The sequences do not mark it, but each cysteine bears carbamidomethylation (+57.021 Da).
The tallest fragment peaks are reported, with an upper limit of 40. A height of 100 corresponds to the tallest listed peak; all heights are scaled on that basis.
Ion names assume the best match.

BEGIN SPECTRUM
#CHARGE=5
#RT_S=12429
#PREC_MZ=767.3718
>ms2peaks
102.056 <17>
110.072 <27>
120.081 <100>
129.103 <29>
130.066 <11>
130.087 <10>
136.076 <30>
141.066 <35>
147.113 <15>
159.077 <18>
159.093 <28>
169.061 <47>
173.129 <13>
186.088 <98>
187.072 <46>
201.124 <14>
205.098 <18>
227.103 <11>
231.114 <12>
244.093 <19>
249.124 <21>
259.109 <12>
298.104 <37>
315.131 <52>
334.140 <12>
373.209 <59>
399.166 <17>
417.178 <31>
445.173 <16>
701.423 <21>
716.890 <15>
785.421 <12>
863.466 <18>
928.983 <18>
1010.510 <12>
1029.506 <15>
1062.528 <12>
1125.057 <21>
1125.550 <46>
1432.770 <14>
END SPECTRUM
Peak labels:
147.113  y1 +K
373.209  y3 +PE
701.423  y6 +SLK
1432.770  y12
716.890  y12^2
785.421  y13^2 +H
863.466  y15^2 +GV
928.983  y16^2 +M
1010.510  y17^2 +Y
1125.057  y20^2 +GGD
1029.506  y28^3
1062.528  y29^3 +V
186.088  b2 +AN
315.131  b3 +E
129.103  y1-H2O
130.087  y1-NH3
169.061  b2-NH3
298.104  b3-NH3
445.173  b4-NH3
141.066  int. AS-H2O
159.077  int. AS
173.129  int. SL-CO
187.072  int. GE
201.124  int. SL
205.098  int. FG
227.103  int. PE
244.093  int. NE
334.140  int. EFG
102.056  immonium E
110.072  immonium H
120.081  immonium F
136.076  immonium Y
159.093  immonium W
1125.550  y20^2 iso1
First choice: ANEFGEVDLNHASSLGGDYMGVHPMGLFWSLKPEK 90%
Chemical formula: C172H254N44O52S2
Mass error: +5.2 ppm
Intensity explained: 90%
Bond coverage: 13 of 34
Taxon: Homo sapiens
Neutral mass: 3831.823 Da

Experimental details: Species sampled: Homo sapiens. Digestion enzyme: trypsin. For these spectra the fragmentation method was HCD.